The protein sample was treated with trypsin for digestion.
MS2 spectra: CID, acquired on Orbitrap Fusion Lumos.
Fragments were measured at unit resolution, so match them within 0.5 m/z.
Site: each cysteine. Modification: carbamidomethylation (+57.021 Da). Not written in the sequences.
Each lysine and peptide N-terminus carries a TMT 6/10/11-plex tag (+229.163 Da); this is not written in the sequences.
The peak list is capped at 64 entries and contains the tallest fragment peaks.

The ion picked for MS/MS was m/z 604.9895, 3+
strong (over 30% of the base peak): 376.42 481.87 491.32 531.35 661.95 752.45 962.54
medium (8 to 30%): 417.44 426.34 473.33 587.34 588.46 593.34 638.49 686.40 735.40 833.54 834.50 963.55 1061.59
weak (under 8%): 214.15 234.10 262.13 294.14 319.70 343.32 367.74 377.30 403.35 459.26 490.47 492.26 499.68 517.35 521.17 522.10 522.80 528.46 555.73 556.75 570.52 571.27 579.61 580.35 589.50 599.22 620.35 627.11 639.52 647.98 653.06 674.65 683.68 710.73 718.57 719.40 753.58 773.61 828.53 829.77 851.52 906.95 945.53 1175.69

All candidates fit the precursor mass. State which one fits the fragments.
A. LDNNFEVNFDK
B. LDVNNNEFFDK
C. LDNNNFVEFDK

Pick A, LDNNFEVNFDK.

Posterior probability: 0.99
Interpreted peaks:
319.70  y3²⁺
343.32  b1
376.42  y1
377.30  y1 M+1
417.44  b5²⁺ or y5-H2O²⁺
426.34  y5²⁺
473.33  y2-H2O
481.87  b6²⁺
491.32  y2
492.26  y2 M+1
531.35  b7²⁺
588.46  b8²⁺
638.49  y3
639.52  y3 M+1
653.06  b9-H2O²⁺
661.95  b9²⁺
686.40  b4
719.40  b10²⁺
735.40  y4-NH3
752.45  y4
753.58  y4 M+1
833.54  b5 or y5-H2O
834.50  y5-NH3
851.52  y5
962.54  b6
963.55  b6 M+1
1061.59  b7
1175.69  b8